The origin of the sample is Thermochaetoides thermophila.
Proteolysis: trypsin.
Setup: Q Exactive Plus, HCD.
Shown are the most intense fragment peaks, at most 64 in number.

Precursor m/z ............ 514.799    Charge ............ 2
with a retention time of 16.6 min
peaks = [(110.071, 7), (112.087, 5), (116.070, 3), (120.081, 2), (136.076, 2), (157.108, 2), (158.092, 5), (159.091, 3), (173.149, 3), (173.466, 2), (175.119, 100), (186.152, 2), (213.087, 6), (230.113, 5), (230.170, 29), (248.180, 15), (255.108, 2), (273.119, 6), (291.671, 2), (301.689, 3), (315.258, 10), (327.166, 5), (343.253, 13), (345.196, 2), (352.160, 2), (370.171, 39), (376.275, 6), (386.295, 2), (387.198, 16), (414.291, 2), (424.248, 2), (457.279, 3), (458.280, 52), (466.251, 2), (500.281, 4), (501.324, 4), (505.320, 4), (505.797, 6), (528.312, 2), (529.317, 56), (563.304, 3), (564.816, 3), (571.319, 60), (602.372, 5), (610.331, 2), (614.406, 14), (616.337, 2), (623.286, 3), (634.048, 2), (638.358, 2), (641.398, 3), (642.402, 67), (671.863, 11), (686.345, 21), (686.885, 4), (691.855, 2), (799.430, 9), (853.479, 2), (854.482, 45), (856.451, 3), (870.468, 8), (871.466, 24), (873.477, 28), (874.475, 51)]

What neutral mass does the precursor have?
The neutral mass is 1027.583 Da, from (m/z − 1.00728) × 2.

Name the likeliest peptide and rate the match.
(tmt)-IDAIPDR
Confidence: almost certain, 99%
Next best: none close

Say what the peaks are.
112.087 -> R-17 immonium; 157.108 -> y1-18; 158.092 -> y1-17; 175.119 -> y1; 213.087 -> internal-PD; 230.170 -> whole tag; 273.119 -> y2-17; 315.258 -> a1; 343.253 -> b1; 370.171 -> y3-17; 387.198 -> y3; 458.280 -> b2; 500.281 -> y4; 501.324 -> a3; 505.797 -> prec-18^2; 529.317 -> b3; 571.319 -> y5; 614.406 -> a4; 642.402 -> b4; 686.345 -> y6; 854.482 -> b6

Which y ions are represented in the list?
y1, y3, y4, y5 and y6.